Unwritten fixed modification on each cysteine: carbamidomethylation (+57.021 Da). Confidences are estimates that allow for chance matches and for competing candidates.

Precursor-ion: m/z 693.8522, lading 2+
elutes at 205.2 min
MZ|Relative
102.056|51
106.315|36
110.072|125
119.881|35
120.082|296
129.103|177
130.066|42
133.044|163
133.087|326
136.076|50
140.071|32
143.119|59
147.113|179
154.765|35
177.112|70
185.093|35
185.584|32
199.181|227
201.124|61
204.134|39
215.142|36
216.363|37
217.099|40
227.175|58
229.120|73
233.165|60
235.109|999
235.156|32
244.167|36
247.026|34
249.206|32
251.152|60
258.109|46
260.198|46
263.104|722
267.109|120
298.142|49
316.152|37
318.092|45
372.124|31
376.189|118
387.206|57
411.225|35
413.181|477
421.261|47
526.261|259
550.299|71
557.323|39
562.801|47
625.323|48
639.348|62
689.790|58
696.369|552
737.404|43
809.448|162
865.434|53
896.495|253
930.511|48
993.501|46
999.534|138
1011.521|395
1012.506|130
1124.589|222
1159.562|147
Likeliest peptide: DFIDSLGLLHEQ - 0.99
Molecular formula: C62H95N15O21
Theoretical neutral mass: 1385.6827 Da
Mass error: +5.2 ppm
Share of listed intensity explained: 68%
Cleavages seen: 8 of 11
Precursor neutral mass: 1385.690 Da
Identified fragments: {"imm(E)": 102.056, "imm(H)": 110.072, "imm(F)": 120.082, "int. LL-CO": 199.181, "int. SL": 201.124, "int. LL": 227.175, "int. ID": 229.120, "a2": 235.109, "int. LH": 251.152, "y2-H2O": 258.109, "b2": 263.104, "int. HE": 267.109, "int. IDS-H2O": 298.142, "int. IDS": 316.152, "b3": 376.189, "y3": 413.181, "y4": 526.261, "y10++": 562.801, "y5": 639.348, "y6": 696.369, "y7": 809.448, "y8": 896.495, "y9-H2O": 993.501, "y9": 1011.521, "y10": 1124.589}

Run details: Biological source: Homo sapiens. Sample conditions: material: colorectal tissue, microdissected cells (FFPE); clinical group: adenoma. Which fragmentation method? HCD.